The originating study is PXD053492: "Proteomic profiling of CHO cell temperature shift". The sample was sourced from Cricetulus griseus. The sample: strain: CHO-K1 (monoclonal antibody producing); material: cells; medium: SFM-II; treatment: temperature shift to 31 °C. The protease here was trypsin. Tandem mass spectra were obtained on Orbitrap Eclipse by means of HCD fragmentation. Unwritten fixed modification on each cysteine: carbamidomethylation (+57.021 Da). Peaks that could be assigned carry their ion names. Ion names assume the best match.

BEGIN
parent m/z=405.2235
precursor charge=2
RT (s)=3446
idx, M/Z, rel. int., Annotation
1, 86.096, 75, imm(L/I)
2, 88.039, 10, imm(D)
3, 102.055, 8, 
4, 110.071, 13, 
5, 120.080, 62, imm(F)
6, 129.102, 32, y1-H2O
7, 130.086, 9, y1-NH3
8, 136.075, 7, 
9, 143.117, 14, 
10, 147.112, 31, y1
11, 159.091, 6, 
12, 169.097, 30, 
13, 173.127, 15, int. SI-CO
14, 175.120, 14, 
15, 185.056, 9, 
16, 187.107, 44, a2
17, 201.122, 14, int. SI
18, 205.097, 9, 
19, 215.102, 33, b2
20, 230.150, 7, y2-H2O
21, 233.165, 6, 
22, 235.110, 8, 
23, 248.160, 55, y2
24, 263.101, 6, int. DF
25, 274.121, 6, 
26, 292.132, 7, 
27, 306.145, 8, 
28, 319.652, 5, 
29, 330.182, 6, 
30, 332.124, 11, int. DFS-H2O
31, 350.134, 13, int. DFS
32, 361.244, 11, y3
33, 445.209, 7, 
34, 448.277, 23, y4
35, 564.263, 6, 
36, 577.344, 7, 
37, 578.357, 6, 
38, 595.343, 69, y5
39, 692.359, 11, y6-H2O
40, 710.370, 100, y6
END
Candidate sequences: {"VDFSITK": "firm"}
Modified residues: none
Monoisotopic mass: 808.4331 Da
Precursor error: -0.8 ppm
Organism: Cricetulus griseus
Observed mass: 808.432 Da
Order not fixed by the main ion series: none